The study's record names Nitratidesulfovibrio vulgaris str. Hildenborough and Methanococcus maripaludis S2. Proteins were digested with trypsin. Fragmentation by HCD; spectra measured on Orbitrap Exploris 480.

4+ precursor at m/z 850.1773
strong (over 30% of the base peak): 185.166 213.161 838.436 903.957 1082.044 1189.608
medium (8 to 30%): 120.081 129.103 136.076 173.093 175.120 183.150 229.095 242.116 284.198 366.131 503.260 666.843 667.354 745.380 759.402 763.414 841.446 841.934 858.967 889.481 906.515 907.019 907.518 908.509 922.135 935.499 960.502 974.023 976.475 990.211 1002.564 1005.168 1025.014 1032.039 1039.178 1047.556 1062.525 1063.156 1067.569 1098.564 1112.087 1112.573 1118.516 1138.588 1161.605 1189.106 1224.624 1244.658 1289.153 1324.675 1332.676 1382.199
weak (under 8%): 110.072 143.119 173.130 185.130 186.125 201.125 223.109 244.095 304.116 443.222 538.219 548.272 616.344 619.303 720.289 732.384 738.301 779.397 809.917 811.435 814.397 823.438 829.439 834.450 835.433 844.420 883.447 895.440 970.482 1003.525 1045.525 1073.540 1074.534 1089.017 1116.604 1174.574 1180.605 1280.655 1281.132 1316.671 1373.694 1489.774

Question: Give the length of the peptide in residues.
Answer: Length: 32 residues.

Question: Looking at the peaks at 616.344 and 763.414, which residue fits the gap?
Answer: Between the peaks lies a gap of 147.070, matching phenylalanine (F), for which the residue mass is 147.068.

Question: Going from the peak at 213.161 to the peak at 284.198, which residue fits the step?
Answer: Spacing 71.037 -> alanine (A), residue mass 71.037.

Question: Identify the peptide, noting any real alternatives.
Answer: IVATSYDAEATLNELMGTGKPHYTAFISGPSR
Match confidence: firm
Could also be: nothing close

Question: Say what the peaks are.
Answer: Imm-H (110.072), Imm-F (120.081), Imm-Y (136.076), int. AT (173.093), int. IS-CO (173.130), y1 (175.120), a2 (185.166), int. GK (186.125), int. IS (201.125), b2 (213.161), int. SGP (242.116), int. NE (244.095), b3 (284.198), int. SYD (366.131), y5 (503.260), y6 (616.344), y12 2+ (666.843), y14 2+ (759.402), y7 (763.414), y15 2+ (809.917), y16-H2O 2+ (829.439), y8 (834.450), y16 2+ (838.436), y25 3+ (883.447), y17-NH3 2+ (895.440), y17 2+ (903.957), y9 (935.499), y18 2+ (960.502), y19 2+ (1025.014), y30 3+ (1062.525), b21-NH3 2+ (1073.540), b21 2+ (1082.044), y10 (1098.564), y21 2+ (1138.588), y22-NH3 2+ (1180.605), y22 2+ (1189.106), y22 2+ isotope (1189.608), y23 2+ (1224.624), y24 2+ (1289.153), y25 2+ (1324.675), y12 (1332.676)